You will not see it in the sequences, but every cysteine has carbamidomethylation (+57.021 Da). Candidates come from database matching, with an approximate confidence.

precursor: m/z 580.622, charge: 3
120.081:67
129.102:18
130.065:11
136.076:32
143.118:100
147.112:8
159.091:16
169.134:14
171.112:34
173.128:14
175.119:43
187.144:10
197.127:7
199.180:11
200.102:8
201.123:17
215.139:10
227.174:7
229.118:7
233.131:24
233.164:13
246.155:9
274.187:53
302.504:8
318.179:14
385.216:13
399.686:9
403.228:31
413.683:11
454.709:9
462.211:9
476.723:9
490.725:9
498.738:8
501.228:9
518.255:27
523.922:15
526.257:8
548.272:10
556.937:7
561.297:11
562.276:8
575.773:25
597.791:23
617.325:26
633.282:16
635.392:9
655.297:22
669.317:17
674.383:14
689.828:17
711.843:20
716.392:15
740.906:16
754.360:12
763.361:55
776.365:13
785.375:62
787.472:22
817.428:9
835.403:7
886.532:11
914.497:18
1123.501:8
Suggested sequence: AVFIDLEPTVVDEVR plus a calcium ion in place of two protons (+37.947 Da), site not determined
Match confidence: fairly confident, 90%
Precursor neutral mass: 1738.844 Da
What each peak is: imm. F at 120.081; a2 at 143.118; b2 at 171.112; internal-TV-CO at 173.128; y1 at 175.119; internal-TV at 201.123; internal-EV at 229.118; y2 at 274.187; b3 at 318.179; y3-H2O at 385.216; y3 at 403.228; y4-NH3 at 501.228; y4 at 518.255; y13^3+ at 523.922; y5 at 617.325; y11^2+ at 655.297; y12^2+ at 711.843; y6 at 716.392; y13-H2O^2+ at 776.365; y13^2+ at 785.375; y8 at 914.497

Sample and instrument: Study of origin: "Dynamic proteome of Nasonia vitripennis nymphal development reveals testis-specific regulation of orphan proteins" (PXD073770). Sample source (organism): Nasonia vitripennis. The enzyme used for digestion was trypsin. The peptides were measured on Q Exactive HF.